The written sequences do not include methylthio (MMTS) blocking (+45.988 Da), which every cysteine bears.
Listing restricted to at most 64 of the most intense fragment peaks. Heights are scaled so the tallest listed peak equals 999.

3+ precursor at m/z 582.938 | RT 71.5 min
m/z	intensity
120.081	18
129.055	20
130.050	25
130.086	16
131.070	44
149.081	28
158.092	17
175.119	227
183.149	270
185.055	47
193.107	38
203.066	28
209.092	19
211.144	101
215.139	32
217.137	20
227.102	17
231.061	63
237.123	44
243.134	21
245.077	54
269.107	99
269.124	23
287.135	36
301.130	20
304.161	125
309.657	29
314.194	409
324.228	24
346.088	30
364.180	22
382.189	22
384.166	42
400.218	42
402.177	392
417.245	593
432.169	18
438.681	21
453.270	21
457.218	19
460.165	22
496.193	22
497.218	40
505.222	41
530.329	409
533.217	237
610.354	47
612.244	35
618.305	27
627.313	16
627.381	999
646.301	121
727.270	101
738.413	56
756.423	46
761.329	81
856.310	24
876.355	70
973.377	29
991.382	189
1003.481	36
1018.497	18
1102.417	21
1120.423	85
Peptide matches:
1. TYHMIDDDEPILER - 99%
Modifications: none
Theoretical neutral mass: 1745.7931 Da
Intensity explained: 90%
Bonds covered: 11 of 13
Neutral mass: 1745.792 Da
Residues whose order the peaks leave open: T1-H3
Peak annotations: y1-NH3 = 158.092, y1 = 175.119, int(PI-CO) = 183.149, int(DD-CO) = 203.066, int(EP-H2O) = 209.092, int(PI) = 211.144, int(LE-CO) = 215.139, int(EP) = 227.102, int(DD) = 231.061, a2 = 237.123, int(LE) = 243.134, int(DE) = 245.077, int(HM) = 269.107, y2-NH3 = 287.135, int(YH) = 301.130, y2 = 304.161, y5++ = 314.194, int(PIL) = 324.228, int(DDD) = 346.088, int(HMI) = 382.189, b3-H2O = 384.166, y3-NH3 = 400.218, b3 = 402.177, y3 = 417.245, int(YHM) = 432.169, b7++ = 438.681, int(EPIL) = 453.270, b8++ = 496.193, int(HMID) = 497.218, a4 = 505.222, y4 = 530.329, b4 = 533.217, y5-NH3 = 610.354, a5 = 618.305, y5 = 627.381, b5 = 646.301, y6-H2O = 738.413, y6 = 756.423, b6 = 761.329, b7 = 876.355, b8-H2O = 973.377, b8 = 991.382, b9-H2O = 1102.417, b9 = 1120.423

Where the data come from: Source organism: Marchantia polymorpha. The sample was digested using trypsin. Fragmentation: HCD; instrument: Orbitrap Exploris 480.